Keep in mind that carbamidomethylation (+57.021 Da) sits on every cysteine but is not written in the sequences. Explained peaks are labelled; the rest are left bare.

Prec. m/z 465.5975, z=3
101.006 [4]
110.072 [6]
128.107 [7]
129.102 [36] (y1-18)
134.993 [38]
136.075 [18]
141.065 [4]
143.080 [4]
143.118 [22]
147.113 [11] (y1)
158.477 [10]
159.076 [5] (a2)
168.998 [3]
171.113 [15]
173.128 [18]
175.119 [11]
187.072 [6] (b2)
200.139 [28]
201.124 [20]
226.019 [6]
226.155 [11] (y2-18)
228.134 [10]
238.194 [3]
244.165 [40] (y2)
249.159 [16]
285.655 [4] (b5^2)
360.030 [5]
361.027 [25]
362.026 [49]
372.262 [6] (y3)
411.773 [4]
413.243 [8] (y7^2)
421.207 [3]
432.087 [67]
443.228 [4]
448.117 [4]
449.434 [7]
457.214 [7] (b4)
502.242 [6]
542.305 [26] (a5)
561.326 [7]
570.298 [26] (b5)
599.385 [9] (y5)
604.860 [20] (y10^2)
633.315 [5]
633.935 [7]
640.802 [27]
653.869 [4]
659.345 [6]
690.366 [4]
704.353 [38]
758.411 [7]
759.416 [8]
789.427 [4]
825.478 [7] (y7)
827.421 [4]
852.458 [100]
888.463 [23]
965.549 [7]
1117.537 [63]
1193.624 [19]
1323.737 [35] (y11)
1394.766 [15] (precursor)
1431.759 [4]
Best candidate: ADNRLPENLKPK
Reliability: 99%
Formula: C60H103N19O19
Calculated monoisotopic mass: 1393.7678 Da
Explained intensity: 26%
Protein: Glucokinase (glk, P0A6V9)
Residues whose order the peaks leave open: N3-R4, P6-E7, N8-L9

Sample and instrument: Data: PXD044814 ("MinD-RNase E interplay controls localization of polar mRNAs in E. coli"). The sample was obtained from Escherichia coli. Recorded for this sample: strain: chi1488 (minicell-producing); material: minicells (cell poles); extract: anti-GFP pull-down of MS2-GFP-bound RNA, on-bead tryptic digest. The protein sample was treated with trypsin for digestion. Measurements were performed with Q Exactive Plus as the instrument. Processing: isotope clusters collapsed and converted to charge 1; other peaks left as measured.